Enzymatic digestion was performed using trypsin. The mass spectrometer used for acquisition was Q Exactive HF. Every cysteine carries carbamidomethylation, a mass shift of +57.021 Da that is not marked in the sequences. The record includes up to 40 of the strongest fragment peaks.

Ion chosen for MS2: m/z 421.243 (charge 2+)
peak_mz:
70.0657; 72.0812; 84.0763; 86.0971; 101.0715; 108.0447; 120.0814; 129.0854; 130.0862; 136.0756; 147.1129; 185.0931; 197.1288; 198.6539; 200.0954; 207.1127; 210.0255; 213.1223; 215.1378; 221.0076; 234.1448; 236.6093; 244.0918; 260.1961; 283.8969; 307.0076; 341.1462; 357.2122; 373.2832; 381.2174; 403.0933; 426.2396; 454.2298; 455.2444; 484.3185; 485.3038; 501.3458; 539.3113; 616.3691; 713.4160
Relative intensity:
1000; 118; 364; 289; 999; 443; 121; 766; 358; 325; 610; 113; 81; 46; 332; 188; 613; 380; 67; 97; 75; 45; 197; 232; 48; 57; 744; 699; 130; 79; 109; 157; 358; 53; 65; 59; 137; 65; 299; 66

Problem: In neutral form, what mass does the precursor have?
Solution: It comes to 840.471 Da, via (m/z − 1.00728) × 2.

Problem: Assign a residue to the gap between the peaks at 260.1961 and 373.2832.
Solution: Observed difference: 113.0871. Matching residue: leucine or isoleucine (L/I). Residue mass: 113.0841.

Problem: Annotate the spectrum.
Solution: y1 = 147.1129 | y2 = 260.1961 | y3 = 373.2832 | y4 = 501.3458 | y5 = 616.3691 | y6 = 713.4160 | y6²⁺ = 357.2122 | b4 = 341.1462 | y1-NH3 = 130.0862 | y4-NH3 = 484.3185 | a2 = 101.0715 | int. DQ = 244.0918 | int. PDQL = 454.2298 | P immonium = 70.0657 | L/I immonium = 86.0971

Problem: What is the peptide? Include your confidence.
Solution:
  GAPDQLLK	99%

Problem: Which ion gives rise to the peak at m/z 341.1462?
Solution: m/z 341.1462 is labelled b4, which refers to the first 4 residues (GAPD), charge 1+.

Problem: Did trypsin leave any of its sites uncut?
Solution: Missed sites: 0.

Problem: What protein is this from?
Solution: P-type Ca(2+) transporter (SP_1551, A0A0H2UQU8), residues 465 to 472.